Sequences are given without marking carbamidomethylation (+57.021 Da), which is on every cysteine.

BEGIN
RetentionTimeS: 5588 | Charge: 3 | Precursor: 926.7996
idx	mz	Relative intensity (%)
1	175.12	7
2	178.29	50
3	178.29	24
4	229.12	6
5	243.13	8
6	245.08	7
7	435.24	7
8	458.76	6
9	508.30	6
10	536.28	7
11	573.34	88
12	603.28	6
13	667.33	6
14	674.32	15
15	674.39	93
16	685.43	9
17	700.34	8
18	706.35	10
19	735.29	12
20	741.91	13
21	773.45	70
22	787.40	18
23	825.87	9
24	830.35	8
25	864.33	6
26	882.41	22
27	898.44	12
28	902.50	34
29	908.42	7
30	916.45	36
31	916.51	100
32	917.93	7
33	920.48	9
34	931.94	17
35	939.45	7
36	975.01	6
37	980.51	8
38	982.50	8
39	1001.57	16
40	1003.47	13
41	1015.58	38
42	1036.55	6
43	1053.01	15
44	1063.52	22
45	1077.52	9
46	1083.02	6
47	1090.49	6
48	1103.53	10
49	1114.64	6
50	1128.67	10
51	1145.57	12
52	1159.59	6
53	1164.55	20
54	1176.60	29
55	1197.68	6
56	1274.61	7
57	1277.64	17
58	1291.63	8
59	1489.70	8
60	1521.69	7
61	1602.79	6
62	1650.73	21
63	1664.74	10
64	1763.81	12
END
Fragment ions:
| m/z | ion |
|---|---|
| 175.12 | y1 +R |
| 573.34 | y5 |
| 674.39 | y6 +T |
| 773.45 | y7 +V |
| 916.51 | y8 +E[Methyl] |
| 458.76 | y8^2+ |
| 1015.58 | y9 +V |
| 508.30 | y9^2+ |
| 1128.67 | y10 +L |
| 1602.79 | y14 |
| 603.28 | b5 |
| 674.32 | b6 +A |
| 787.40 | b7 +L |
| 916.45 | b8 +E |
| 1063.52 | b9 +F |
| 1176.60 | b10 +I |
| 1291.63 | b11 +D |
| 1521.69 | b13 +DD |
| 1650.73 | b14 +E |
| 1763.81 | b15 +L |
| 898.44 | b8-18 |
| 229.12 | internal-ID |
| 243.13 | internal-LE |
| 245.08 | internal-DE |
Hits:
1. MTLEQALEFIDDDELVE[Methyl]VTPTSIR (very likely)
Modified residues: methylation on E17
Precursor mass error: +3.2 ppm
Intensity explained: 57%
Cleavages seen: 15 of 23
Observed mass: 2777.377 Da

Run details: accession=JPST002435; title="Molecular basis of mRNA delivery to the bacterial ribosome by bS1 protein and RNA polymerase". The sample under study is from Escherichia coli. The sample: fraction: peptide SEC fraction 6. The proteins were cleaved with trypsin. The spectra come from Orbitrap Fusion Lumos, and fragmentation was by HCD.